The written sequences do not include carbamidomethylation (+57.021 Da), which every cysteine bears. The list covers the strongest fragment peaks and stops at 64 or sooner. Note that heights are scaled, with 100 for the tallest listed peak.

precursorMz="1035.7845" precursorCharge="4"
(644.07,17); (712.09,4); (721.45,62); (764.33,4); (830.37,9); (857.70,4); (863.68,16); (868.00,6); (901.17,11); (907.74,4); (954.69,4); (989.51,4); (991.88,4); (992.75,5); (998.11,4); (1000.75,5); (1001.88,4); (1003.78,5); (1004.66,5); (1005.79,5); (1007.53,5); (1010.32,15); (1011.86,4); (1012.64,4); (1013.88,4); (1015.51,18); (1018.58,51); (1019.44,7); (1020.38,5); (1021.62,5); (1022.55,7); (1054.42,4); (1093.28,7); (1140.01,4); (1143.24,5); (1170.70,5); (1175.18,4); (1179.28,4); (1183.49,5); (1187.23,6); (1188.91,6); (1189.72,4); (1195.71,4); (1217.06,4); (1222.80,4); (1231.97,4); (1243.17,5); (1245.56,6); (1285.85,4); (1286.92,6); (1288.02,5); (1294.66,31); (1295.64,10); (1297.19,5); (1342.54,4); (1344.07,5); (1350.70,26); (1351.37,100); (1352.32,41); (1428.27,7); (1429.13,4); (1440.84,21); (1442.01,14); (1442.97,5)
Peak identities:
mz,ion
721.45,b7
1018.58,y20++
1350.70,b25++
1440.84,y14
644.07,y12++
1010.32,y20-H2O++
1442.01,y14 13C
901.17,b25+++
830.37,b23+++
1004.66,b9
Candidate: LKSHPSAPWTGQIIVTEEEPTEGVIPGPPTDLSVTEATR
Match confidence: 90%
Precursor error: +0.6 ppm; Matched intensity: 34%; Bond coverage: 6 of 38; Source protein: Myomesin-1 (Myom1, Q62234); Species: Mus musculus; Order taken from the database: L1-A7, P8-W9, T10-E19, P20-G23, V24-I25, P26-G27, P28-R39

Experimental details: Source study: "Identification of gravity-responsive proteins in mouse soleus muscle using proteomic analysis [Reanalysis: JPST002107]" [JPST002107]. Taxon: Mus musculus. The sample: strain: C57BL/6J; material: soleus muscle; treatment: hypergravity. Proteins were digested with trypsin. The spectra were recorded on LTQ Orbitrap Elite. Fragment tolerance: 0.5 m/z.